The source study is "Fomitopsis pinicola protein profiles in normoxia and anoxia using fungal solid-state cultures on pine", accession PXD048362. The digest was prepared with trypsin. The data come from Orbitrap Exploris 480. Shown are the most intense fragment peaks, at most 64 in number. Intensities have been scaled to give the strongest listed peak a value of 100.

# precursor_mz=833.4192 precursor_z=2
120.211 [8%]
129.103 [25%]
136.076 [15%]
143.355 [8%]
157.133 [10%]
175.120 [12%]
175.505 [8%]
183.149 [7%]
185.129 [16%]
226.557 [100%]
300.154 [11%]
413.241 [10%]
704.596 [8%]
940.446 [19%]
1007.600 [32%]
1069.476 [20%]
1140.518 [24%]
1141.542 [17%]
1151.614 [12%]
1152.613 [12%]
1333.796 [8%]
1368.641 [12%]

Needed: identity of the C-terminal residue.
Residue: arginine (R).

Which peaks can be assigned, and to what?
y1 at 175.120 | y8 at 940.446 | y9 at 1069.476 | y10 at 1140.518 | y12 at 1368.641 | b2 at 185.129 | b4 at 413.241 | a2 at 157.133

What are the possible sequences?
LALDLAESFEDTSVR
ID confidence: high, 99%
Alternatives: n/a

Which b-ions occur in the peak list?
b2 and b4.

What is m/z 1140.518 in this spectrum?
The identity of the m/z 1140.518 peak is y10: the last 10 residues (AESFEDTSVR), charge 1+.

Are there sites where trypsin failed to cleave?
No, none.